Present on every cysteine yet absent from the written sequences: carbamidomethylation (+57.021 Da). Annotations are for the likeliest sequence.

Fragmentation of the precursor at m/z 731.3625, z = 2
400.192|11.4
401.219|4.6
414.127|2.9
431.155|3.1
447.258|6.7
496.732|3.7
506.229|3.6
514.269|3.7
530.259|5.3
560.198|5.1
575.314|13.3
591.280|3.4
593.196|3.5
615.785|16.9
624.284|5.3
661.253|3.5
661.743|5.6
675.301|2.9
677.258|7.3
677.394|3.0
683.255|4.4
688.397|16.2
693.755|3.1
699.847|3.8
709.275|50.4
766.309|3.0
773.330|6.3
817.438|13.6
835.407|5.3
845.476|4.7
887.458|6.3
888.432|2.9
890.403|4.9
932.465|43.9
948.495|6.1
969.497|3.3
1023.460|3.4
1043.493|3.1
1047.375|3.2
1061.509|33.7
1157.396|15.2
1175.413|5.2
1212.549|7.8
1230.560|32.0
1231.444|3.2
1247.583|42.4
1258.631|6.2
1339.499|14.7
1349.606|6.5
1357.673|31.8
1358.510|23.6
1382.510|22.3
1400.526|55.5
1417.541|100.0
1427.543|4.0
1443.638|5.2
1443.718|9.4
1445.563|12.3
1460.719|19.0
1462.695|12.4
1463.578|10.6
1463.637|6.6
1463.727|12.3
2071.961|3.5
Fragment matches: 447.258 = y5+; 575.314 = y6+; 688.397 = y7+; 817.438 = y8+; 932.465 = y9+; 1061.509 = y10+; 1247.583 = y11+; 401.219 = b3+; 530.259 = b4+; 1043.493 = y10-H2O+; 1230.560 = y11-NH3+; 615.785 = y11-NH3++; 431.155 = internal WED; 560.198 = internal WEDE
Proposed sequence: TLWEDEIQTAGAK
Confidence: confident, 99%
Elemental formula: C64H100N16O23; Monoisotopic mass: 1460.7147 Da; Mass error: -2.9 ppm; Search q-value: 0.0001; Observed mass: 1460.710 Da; Order not shown by the fragments: T1-L2, T9-K13

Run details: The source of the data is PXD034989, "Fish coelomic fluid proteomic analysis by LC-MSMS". Proteolytic enzyme: trypsin. The instrument was timsTOF Pro.